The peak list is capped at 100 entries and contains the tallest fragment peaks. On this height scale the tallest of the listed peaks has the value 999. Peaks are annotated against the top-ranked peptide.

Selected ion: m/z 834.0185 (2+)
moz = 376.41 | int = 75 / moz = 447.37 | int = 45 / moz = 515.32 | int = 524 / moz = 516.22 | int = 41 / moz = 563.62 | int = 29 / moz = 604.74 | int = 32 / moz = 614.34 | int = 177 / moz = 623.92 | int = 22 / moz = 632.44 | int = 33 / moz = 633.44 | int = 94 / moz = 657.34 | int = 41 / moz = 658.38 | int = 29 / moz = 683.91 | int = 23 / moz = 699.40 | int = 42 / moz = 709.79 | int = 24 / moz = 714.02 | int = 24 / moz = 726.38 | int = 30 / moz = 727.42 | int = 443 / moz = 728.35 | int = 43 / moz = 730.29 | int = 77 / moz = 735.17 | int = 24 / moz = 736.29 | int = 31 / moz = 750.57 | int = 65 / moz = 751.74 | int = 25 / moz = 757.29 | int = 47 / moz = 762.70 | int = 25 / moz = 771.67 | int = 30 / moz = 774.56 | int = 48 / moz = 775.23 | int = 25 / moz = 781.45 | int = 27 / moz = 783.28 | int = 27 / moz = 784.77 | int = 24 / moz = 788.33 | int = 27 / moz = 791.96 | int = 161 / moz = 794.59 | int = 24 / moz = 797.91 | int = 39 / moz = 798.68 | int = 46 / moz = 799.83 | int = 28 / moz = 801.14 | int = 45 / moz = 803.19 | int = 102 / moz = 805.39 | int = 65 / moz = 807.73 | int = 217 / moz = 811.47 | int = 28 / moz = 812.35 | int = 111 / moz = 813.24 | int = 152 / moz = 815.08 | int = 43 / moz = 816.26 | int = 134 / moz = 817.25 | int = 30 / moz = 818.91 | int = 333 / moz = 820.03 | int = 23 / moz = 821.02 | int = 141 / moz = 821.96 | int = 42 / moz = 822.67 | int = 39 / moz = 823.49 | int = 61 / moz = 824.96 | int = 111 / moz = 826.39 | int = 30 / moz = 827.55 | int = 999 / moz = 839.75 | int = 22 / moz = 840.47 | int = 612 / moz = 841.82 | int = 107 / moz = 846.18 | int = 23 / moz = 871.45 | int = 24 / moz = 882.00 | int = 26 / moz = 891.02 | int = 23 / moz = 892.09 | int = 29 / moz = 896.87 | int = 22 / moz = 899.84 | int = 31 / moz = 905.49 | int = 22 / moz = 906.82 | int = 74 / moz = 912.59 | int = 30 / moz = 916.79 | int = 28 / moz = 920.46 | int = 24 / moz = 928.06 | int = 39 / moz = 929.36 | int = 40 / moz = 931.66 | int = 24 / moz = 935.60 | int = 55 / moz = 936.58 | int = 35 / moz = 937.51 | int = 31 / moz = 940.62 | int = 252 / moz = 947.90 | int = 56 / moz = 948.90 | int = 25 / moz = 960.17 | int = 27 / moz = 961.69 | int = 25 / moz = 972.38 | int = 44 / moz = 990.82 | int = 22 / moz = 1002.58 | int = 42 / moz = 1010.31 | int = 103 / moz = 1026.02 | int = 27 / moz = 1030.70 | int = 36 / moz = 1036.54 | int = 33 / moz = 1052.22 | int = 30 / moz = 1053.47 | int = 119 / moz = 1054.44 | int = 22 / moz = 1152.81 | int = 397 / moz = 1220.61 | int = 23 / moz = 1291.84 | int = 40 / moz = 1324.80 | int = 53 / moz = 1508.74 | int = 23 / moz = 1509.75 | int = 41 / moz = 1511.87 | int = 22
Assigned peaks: 376.41 y1 | 447.37 y2 | 633.44 y3 | 827.55 y5 | 940.62 y6 | 1053.47 y7 | 1152.81 y8 | 1324.80 y10 | 515.32 b3 | 614.34 b4 | 727.42 b5 | 840.47 b6 | 1220.61 b9 | 1291.84 b10 | 824.96 precursor-H2O^2 | 516.22 b3 M+1 | 728.35 b5 M+1 | 1054.44 y7 M+1
Peptide call: [+229.1629]-LGDVILPPWAK[+229.1629] (confidence 0.99)
Modifications: a TMT 6/10/11-plex tag on the N-terminus and a TMT 6/10/11-plex tag on K11
Calculated mass: 1666.0224 Da
Error: +0.1 ppm
Explained intensity: 50%
Bonds covered: 8 of 10
Protein's organism: Mus musculus
Observed mass: 1666.022 Da
Residues whose order the peaks leave open: G2-D3

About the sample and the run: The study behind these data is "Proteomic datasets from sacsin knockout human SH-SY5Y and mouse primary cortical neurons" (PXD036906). The sample under study is from Mus musculus. Proteolysis was carried out with trypsin. MS/MS fragmentation: CID. Fragment m/z values are accurate only to about 0.5.